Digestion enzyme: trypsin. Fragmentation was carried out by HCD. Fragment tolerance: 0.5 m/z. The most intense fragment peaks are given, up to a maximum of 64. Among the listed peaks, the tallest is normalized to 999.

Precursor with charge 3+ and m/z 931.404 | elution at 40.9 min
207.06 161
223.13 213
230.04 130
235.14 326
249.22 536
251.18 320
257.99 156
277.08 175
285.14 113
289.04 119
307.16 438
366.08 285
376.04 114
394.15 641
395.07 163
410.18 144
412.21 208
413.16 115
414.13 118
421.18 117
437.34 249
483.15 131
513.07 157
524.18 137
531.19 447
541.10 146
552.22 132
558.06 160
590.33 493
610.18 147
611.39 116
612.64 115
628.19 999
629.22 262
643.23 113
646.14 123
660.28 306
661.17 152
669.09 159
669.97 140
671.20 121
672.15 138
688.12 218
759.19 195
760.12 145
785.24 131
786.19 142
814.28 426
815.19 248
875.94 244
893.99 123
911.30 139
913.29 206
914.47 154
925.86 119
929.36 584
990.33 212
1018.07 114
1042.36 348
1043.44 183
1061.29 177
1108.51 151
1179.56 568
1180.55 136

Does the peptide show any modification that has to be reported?
Yes. To be listed: carbamidomethylation on C3 and carbamidomethylation on C21.

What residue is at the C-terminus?
K, that is, lysine.

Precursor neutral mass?
The calculation (m/z − 1.00728) × 3 returns 2791.190 Da.

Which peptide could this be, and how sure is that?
{"IYC[Carbamidomethyl]NHASFDNDYIHIDWPHSC[Carbamidomethyl]K": "99%"}

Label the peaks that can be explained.
307.16 (y2), 394.15 (y3), 531.19 (y4), 628.19 (y5), 814.28 (y6), 929.36 (y7), 1042.36 (y8), 1179.56 (y9), 590.33 (y9^2+), 893.99 (y21^3+), 277.08 (b2), 437.34 (b3), 688.12 (b5), 759.19 (b6), 1108.51 (b9), 669.09 (b11^2+), 875.94 (b14^2+), 990.33 (b16^2+), 289.04 (y2-H2O), 376.04 (y3-H2O), 610.18 (y5-H2O), 911.30 (y7-H2O), 249.22 (a2), 786.19 (y12^2+ or y19^3+), 395.07 (y3 isotope), 629.22 (y5 isotope), 815.19 (y6 isotope), 1043.44 (y8 isotope), 1180.55 (y9 isotope)

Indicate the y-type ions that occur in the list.
y2, y3, y4, y5, y6, y7, y8, y9 and y21.

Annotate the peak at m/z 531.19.
m/z 531.19 is due to y4, that is, the last 4 residues (HSCK), charge 1+.

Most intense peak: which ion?
Peak m/z 628.19 -> y5: the last 5 residues (PHSCK), charge 1+.